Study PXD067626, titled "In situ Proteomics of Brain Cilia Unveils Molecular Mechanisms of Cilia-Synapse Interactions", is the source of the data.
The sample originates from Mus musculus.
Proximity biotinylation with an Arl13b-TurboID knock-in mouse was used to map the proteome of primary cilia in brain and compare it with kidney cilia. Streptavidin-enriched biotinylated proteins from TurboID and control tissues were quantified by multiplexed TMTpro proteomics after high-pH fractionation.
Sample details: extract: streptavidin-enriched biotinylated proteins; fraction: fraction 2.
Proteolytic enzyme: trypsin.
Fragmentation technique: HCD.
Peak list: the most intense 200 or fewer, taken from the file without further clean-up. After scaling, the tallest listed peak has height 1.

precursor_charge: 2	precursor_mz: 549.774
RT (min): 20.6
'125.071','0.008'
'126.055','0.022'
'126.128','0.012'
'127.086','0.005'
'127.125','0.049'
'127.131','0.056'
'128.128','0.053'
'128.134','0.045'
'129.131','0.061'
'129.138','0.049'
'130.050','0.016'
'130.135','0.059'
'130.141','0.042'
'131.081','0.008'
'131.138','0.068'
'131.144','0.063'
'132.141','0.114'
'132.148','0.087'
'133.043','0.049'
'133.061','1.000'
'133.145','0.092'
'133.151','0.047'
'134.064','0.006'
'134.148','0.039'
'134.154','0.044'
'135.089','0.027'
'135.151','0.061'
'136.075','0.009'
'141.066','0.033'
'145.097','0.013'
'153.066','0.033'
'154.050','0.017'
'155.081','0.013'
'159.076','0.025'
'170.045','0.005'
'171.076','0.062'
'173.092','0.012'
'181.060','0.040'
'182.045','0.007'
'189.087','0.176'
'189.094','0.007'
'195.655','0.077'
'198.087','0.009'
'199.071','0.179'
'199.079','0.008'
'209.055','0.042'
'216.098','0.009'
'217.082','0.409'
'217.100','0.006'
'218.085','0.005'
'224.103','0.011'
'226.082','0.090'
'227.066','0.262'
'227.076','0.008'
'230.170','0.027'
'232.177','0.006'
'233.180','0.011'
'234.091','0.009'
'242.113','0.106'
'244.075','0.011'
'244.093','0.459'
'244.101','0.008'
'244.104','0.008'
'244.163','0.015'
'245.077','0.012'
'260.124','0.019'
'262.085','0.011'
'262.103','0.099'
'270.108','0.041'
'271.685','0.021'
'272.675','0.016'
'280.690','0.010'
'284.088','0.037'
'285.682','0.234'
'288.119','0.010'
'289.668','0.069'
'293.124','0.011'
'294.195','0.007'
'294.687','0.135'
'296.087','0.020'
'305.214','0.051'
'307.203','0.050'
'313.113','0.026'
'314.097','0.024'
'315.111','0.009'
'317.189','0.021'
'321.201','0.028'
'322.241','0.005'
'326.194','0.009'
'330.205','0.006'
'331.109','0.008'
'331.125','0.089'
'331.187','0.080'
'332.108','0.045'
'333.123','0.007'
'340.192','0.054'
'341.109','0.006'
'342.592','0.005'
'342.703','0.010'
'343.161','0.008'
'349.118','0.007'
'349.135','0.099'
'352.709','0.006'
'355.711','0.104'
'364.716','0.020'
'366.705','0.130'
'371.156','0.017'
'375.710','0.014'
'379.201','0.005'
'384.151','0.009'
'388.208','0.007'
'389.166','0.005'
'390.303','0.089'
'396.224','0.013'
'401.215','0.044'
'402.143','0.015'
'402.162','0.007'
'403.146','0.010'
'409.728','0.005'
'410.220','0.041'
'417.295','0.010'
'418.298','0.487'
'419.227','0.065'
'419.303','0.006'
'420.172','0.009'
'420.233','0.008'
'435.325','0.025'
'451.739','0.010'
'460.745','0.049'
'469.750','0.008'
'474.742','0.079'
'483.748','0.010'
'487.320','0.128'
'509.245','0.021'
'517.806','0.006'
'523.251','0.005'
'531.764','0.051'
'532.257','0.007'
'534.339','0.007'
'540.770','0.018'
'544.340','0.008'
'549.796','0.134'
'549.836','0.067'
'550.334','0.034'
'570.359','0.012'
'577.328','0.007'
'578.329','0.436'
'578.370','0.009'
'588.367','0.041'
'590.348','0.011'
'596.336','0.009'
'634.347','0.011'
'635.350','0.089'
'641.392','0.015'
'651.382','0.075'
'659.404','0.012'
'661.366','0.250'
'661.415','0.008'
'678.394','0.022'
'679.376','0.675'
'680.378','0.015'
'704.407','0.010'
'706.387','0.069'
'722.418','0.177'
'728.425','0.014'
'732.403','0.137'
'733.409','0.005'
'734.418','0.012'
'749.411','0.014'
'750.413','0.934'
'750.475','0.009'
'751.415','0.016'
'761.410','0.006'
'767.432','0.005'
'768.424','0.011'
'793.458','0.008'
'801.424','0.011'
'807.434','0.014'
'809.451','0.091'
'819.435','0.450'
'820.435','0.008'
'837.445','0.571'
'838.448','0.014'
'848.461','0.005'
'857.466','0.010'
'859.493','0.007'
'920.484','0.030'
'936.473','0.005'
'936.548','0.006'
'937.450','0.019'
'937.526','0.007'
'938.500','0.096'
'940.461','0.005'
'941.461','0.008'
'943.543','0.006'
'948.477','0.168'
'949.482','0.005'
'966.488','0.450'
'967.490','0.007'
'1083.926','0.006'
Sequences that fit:
1. (tmtpro)-IC(cam)TASEN: 0.99
Mods: a TMTpro tag on the N-terminus and carbamidomethylation on C2
Bond coverage: 6 of 6
Termini: one end was not made by the enzyme
Stretches of unproven order: none
Ions assigned:
262.103 → y2
349.135 → y3
420.172 → y4
418.298 → b1
578.329 → b2
679.376 → b3
750.413 → b4
837.445 → b5
966.488 → b6
244.093 → y2-H2O
245.077 → y2-NH3
331.125 → y3-H2O
332.108 → y3-NH3
402.162 → y4-H2O
661.366 → b3-H2O
732.403 → b4-H2O
819.435 → b5-H2O
948.477 → b6-H2O
390.303 → a1
651.382 → a3
722.418 → a4
809.451 → a5
540.770 → precursor-H2O(2+)
131.081 → AS-CO internal
141.066 → AS-H2O internal
145.097 → TA-CO internal
155.081 → TA-H2O internal
159.076 → AS internal
173.092 → TA internal
189.087 → SE-CO internal
199.071 → SE-H2O internal
217.082 → SE internal
234.091 → C(cam)T-CO internal
242.113 → TAS-H2O internal
244.075 → C(cam)T-H2O internal
260.124 → TAS internal
262.085 → C(cam)T internal
270.108 → ASE-H2O internal
288.119 → ASE internal
315.111 → C(cam)TA-H2O internal
333.123 → C(cam)TA internal
389.166 → TASE internal
133.043 → imm(C(cam))
305.214 → cleaved tag
126.128 → reporter ion
127.125 → reporter ion
127.131 → reporter ion
128.128 → reporter ion
128.134 → reporter ion
129.131 → reporter ion
129.138 → reporter ion
130.135 → reporter ion
130.141 → reporter ion
131.138 → reporter ion
131.144 → reporter ion
132.141 → reporter ion
132.148 → reporter ion
133.145 → reporter ion
133.151 → reporter ion
134.148 → reporter ion
134.154 → reporter ion
135.151 → reporter ion
218.085 → SE internal+i
419.303 → b1+i
680.378 → b3+i
733.409 → b4-H2O+i
751.415 → b4+i
820.435 → b5-H2O+i
838.448 → b5+i
949.482 → b6-H2O+i
967.490 → b6+i